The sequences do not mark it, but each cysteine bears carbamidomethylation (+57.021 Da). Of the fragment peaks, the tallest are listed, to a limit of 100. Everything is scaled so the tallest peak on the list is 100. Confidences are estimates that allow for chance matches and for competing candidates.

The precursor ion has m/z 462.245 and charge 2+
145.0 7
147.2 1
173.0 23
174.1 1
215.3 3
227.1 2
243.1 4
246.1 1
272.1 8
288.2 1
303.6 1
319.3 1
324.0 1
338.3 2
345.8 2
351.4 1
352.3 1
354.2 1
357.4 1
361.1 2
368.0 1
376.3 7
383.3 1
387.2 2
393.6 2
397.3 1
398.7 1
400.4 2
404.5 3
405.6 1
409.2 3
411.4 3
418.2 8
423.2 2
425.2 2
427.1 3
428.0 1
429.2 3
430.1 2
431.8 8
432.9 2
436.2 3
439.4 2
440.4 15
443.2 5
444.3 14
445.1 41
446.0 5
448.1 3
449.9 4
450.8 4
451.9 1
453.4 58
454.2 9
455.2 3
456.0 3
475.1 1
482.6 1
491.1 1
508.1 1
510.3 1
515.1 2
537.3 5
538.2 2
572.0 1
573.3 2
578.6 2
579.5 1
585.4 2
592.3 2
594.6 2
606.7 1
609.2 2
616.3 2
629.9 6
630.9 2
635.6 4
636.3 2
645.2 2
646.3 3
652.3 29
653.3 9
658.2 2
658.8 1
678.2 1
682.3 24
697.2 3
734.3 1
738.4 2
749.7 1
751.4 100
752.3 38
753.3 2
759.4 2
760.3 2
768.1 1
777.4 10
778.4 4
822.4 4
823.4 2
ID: TAVDQYVK
Match confidence: 99%
Modifications: none; Monoisotopic mass: 922.4760 Da; Protein: Uncharacterized protein (KP509_12G033100, A0A8T2TJY3); Protein positions: 171-178; Organism: Ceratopteris richardii
What each peak is:
| m/z | ion |
|---|---|
| 145.0 | a2 |
| 173.0 | b2 |
| 272.1 | b3 |
| 376.3 | y6++ |
| 409.2 | y3 |
| 453.4 | p-H2O++ |
| 537.3 | y4 |
| 538.2 | y4 13C |
| 652.3 | y5 |
| 653.3 | y5 13C |
| 751.4 | y6 |
| 752.3 | y6 13C |
| 777.4 | b7 |
| 778.4 | b7 13C |
| 822.4 | y7 |
| 823.4 | y7 13C |

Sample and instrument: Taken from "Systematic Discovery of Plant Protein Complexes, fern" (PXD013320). Material from Ceratopteris richardii was analysed. Proteins were cut into peptides with trypsin. MS instrument: Orbitrap Fusion. The fragment scans are low resolution (about ±0.5 m/z).